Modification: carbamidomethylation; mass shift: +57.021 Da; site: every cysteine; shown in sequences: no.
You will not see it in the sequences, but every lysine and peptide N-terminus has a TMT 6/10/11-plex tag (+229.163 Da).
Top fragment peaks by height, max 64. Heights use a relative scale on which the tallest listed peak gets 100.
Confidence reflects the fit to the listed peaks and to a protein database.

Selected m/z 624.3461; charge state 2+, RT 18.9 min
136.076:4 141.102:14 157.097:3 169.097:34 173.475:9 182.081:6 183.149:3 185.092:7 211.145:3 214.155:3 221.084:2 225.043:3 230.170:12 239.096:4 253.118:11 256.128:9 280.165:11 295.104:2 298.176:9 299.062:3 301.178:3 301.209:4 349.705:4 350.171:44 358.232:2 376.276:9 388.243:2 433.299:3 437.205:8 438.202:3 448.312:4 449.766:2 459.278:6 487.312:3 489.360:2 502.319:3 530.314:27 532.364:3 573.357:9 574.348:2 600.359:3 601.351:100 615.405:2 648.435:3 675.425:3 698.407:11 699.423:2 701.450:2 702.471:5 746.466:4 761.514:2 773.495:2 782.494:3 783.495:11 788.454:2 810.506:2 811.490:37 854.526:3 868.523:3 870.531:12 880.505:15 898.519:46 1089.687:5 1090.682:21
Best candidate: AGTAAPISPAY (confidence 0.99)
PTMs: only the fixed ones | Precursor error: +1.3 ppm | Backbone bonds with an ion: 10 of 10 | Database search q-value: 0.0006 | Termini: one end was not made by the enzyme
Explained peaks:
136.076 4 immonium Y
141.102 14 int AP-CO
157.097 3 int SP-CO
169.097 34 int AP
173.475 9 n/a
182.081 6 y1
183.149 3 int PI-CO
185.092 7 int SP
211.145 3 int PI
214.155 3 n/a
221.084 2 n/a
225.043 3 n/a
230.170 12 intact tag
239.096 4 n/a
253.118 11 y2
256.128 9 int SPA
280.165 11 int PIS-H2O
295.104 2 n/a
298.176 9 int PIS
299.062 3 n/a
301.178 3 n/a
301.209 4 b1
349.705 4 n/a
350.171 44 y3
358.232 2 b2
376.276 9 n/a
388.243 2 n/a
433.299 3 n/a
437.205 8 y4
438.202 3 n/a
448.312 4 n/a
449.766 2 n/a
459.278 6 b3
487.312 3 n/a
489.360 2 n/a
502.319 3 a4
530.314 27 b4
532.364 3 n/a
573.357 9 a5
574.348 2 n/a
600.359 3 n/a
601.351 100 b5
615.405 2 n/a
648.435 3 n/a
675.425 3 n/a
698.407 11 b6
699.423 2 n/a
701.450 2 n/a
702.471 5 n/a
746.466 4 n/a
761.514 2 n/a
773.495 2 n/a
782.494 3 n/a
783.495 11 a7
788.454 2 n/a
810.506 2 n/a
811.490 37 b7
854.526 3 n/a
868.523 3 n/a
870.531 12 a8
880.505 15 b8-H2O
898.519 46 b8
1089.687 5 n/a
1090.682 21 n/a

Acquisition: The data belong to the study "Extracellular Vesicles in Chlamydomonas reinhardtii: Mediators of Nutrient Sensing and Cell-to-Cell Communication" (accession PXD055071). Sampled organism(s): Chlamydomonas reinhardtii. Experimental condition: material: extracellular vesicles from culture medium. Proteins were proteolysed with trypsin. Instrument = Orbitrap Fusion; fragmentation = HCD.